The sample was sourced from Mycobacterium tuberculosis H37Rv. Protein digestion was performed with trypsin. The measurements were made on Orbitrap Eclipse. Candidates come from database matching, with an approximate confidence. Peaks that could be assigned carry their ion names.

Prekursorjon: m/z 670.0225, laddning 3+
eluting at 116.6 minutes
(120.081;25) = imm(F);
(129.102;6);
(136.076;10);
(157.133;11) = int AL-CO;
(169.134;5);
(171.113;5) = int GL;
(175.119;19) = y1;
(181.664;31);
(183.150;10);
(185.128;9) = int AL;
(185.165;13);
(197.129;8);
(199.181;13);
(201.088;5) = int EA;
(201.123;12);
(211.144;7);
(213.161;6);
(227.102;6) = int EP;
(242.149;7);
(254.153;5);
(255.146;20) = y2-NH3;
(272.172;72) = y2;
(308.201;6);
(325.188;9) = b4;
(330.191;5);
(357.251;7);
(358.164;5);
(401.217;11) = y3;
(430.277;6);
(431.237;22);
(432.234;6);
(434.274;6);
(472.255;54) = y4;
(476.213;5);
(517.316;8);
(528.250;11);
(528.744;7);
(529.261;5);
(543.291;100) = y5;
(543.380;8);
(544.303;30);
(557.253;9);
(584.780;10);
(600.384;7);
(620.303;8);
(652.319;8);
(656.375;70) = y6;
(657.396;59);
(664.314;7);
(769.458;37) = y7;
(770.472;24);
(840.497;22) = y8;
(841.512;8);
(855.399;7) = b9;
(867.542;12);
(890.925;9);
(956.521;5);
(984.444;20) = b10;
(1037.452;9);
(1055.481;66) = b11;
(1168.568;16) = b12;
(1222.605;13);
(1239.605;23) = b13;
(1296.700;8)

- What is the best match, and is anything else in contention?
  GPGLNPFGDEALALLAAEPR, very high, 99%

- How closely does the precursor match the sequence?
  Calculated m/z 670.0215 implies an error of +1.6 ppm.